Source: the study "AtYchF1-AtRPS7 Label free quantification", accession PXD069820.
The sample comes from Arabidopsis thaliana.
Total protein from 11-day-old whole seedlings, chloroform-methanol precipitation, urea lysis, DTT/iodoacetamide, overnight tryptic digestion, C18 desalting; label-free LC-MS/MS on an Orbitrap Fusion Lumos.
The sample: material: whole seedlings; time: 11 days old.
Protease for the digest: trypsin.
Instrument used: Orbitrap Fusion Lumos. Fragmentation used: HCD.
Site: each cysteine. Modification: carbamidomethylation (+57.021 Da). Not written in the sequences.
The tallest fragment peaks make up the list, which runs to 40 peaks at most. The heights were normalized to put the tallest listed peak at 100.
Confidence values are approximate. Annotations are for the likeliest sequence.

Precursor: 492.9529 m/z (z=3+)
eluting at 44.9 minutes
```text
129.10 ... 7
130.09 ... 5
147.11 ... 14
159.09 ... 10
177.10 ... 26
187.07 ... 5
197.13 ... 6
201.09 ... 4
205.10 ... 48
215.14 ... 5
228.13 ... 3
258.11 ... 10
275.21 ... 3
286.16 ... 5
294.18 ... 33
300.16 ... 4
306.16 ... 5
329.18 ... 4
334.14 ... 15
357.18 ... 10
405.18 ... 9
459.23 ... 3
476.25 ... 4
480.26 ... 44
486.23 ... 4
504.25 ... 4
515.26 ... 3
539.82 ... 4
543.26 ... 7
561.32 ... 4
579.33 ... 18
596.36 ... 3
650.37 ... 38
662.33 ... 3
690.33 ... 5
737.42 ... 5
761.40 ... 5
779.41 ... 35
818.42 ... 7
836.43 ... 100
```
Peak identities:
147.11: y1 +K
275.21: y2 +K
737.42: y6
539.82: y9^2 +NVK
596.36: y10^2 +I
129.10: y1-H2O
130.09: y1-NH3
Possible identities:
  [Carbamyl]-EIINVKSFIDKK: 0.40
  something unlisted: 0.60